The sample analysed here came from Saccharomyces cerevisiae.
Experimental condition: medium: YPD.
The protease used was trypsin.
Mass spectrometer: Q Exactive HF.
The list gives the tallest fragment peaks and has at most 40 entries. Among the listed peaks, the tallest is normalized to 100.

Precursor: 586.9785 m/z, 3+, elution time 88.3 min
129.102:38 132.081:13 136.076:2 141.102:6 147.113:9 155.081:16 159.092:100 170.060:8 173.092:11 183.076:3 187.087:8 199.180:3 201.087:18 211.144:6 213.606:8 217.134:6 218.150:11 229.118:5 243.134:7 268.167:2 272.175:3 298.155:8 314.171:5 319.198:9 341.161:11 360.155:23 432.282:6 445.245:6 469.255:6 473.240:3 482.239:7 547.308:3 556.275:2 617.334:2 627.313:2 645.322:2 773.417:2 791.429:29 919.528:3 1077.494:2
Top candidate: EALWPGWKPFDITAK
Reliability: near certain, 99%
Alternative assignments: n/a
PTMs: none
Formula: C86H123N19O21
Monoisotopic mass: 1757.9141 Da
Share of listed intensity explained: 77%
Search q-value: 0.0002
Measured neutral mass: 1757.914 Da
Peak labels:
mz,ion
129.10,y1-H2O
147.11,y1
155.08,internal PG
159.09,immonium W
173.09,a2
183.08,b2-H2O
201.09,b2
218.15,y2
229.12,internal DI
314.17,b3
319.20,y3
341.16,internal WPG
360.16,internal PFD
432.28,y4
469.26,internal PGWK
473.24,internal PFDI
482.24,b4-H2O
547.31,y5
645.32,internal PFDITA
773.42,y7-H2O
791.43,y7
919.53,y8